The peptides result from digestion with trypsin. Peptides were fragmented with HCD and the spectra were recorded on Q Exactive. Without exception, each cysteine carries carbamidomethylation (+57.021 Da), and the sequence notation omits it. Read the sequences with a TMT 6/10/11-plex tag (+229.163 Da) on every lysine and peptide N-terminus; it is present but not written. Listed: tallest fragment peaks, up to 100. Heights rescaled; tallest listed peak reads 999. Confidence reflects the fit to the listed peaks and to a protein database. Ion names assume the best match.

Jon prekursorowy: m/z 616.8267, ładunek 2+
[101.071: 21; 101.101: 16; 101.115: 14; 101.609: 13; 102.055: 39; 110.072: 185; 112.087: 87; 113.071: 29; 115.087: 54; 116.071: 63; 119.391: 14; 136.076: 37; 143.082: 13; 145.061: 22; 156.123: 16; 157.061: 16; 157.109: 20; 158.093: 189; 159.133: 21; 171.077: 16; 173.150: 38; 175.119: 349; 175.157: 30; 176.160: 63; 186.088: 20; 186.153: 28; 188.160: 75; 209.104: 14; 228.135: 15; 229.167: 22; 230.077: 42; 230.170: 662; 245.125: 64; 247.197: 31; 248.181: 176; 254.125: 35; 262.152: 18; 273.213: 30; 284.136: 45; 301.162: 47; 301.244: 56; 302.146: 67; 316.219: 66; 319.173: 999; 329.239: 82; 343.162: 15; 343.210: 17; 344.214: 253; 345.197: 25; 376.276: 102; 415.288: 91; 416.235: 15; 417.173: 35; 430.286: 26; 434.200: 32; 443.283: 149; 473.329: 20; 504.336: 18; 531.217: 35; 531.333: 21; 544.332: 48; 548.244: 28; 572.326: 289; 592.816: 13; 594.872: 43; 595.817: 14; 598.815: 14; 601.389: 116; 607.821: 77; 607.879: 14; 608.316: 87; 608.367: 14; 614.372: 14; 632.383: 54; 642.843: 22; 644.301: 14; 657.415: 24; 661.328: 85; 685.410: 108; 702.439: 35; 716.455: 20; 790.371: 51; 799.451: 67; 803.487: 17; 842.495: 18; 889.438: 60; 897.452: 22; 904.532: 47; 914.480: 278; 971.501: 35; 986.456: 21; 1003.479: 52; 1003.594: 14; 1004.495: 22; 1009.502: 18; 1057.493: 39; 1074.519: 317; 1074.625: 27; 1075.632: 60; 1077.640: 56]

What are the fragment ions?
ion	m/z
y1	175.119
y2	262.152
y3	319.173
y4	434.200
y5	548.244
y6	661.328
y7	790.371
y8	889.438
b1	344.214
b2	443.283
b3	572.326
b4	685.410
b5	799.451
b6	914.480
b7	971.501
y1-H2O	157.109
y1-NH3	158.093
y2-NH3	245.125
y3-H2O	301.162
y3-NH3	302.146
y4-NH3	417.173
y5-NH3	531.217
y6-NH3	644.301
b6-NH3	897.452
a1	316.219
a2	415.288
a3	544.332
a4	657.415
prec-H2O^2	607.821
prec-NH3^2	608.316
int(GS)	145.061
int(LN)	228.135
int(ND)	230.077
int(LND)	343.162
Imm-E	102.055
Imm-R-NH3	112.087
whole tag	230.170

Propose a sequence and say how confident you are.
NVELNDGSR
Estimated confidence: confident, 99%

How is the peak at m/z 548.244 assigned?
m/z: 548.244 | Ion: y5 | Description: the last 5 residues (NDGSR), charge 1+

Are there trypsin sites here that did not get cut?
None.

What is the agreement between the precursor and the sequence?
The calculated m/z comes out at 616.8253, for an error of +2.3 ppm.